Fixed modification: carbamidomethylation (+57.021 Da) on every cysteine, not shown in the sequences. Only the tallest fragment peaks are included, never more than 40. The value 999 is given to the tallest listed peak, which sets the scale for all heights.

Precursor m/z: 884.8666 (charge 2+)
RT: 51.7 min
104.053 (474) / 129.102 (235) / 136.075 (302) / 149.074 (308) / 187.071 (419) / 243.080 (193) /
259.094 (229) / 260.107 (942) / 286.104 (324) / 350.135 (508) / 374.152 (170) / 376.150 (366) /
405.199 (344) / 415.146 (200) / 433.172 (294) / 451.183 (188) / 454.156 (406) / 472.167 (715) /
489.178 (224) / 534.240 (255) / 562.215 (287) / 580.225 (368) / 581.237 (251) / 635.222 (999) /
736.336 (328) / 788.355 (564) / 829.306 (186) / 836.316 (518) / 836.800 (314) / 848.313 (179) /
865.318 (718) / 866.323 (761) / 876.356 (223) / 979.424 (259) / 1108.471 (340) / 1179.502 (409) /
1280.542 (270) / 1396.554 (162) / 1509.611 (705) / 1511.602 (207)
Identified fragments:
immonium M	104.053
b2-NH3	243.080
y2-H2O	259.094
b2	260.107
b3	374.152
y3	405.199
b4	489.178
y4	534.240
y6	736.336
p-NH3(2+)	876.356
y8	979.424
y9	1108.471
y10	1179.502
y11	1280.542
y13	1509.611
Best match: MQNDTAENETTEKEE (confidence 0.99)
Mods: none; Molecular formula: C68H109N19O34S; Monoisotopic mass: 1767.7105 Da; Precursor mass error: +4.6 ppm; Protein: Caldesmon (CALD1, Q05682)

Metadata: The sample was taken from Homo sapiens. Sample conditions: material: FFPE prostate tissue; extract: whole cell protein extract; method: super-SILAC spike-in, SAX fractionation, Q Exactive. Ions fragmented via HCD.